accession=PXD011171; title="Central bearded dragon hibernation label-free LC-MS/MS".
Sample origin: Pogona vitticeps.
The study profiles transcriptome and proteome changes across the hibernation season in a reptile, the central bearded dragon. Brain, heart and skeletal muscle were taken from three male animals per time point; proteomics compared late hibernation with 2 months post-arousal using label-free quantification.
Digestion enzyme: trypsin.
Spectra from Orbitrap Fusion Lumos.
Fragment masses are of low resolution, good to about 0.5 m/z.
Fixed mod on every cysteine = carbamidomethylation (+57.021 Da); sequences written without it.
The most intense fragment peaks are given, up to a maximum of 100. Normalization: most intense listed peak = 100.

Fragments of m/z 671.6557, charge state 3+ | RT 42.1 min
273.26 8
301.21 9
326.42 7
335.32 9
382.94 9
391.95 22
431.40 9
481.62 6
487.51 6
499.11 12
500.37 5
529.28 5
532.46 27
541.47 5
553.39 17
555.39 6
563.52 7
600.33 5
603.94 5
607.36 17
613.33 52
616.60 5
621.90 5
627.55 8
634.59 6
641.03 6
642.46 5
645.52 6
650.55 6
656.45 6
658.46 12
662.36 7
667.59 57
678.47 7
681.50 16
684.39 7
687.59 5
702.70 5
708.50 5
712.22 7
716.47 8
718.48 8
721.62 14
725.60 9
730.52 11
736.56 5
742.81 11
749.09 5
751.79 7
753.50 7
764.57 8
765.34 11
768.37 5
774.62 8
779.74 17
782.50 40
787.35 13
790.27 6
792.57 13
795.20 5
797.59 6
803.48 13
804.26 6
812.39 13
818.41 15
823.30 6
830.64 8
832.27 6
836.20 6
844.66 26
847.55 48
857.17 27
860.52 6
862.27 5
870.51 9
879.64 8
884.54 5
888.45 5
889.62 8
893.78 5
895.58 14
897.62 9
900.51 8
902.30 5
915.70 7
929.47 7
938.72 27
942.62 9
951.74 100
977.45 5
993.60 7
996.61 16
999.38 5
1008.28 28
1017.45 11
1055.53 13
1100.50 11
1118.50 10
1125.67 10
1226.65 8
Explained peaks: y4 (553.39); y5 (681.50); y6 (782.50); y6 2+ (391.95); y7 (895.58); y8 (996.61); y8 2+ (499.11); y9 (1125.67); y9 2+ (563.52); y10 (1226.65); y11 2+ (678.47); y12 2+ (742.81); y13 2+ (792.57); y14 2+ (857.17); y15 2+ (938.72); b2 (301.21); b4 (529.28); b5 (658.46); b6 (787.35); b7 (888.45); b8 (1017.45); b9 (1118.50); b13 2+ (774.62); y6-H2O (764.57); b7-H2O (870.51); b9-H2O (1100.50); b10-H2O 2+ (607.36); a2 (273.26); y10 2+ or b15 3+ (613.33)
Peptide call: HYEVEETETITKSYQR, probability 99%
Modifications: none
Backbone bonds with an ion: 13 of 15
Source protein: Caldesmon isoform X1 (CALD1, A0A6J0V6C4)
Position in protein: 160-175
Species: Pogona vitticeps
Precursor neutral mass: 2011.945 Da
Order not fixed by the main ion series: Y14-R16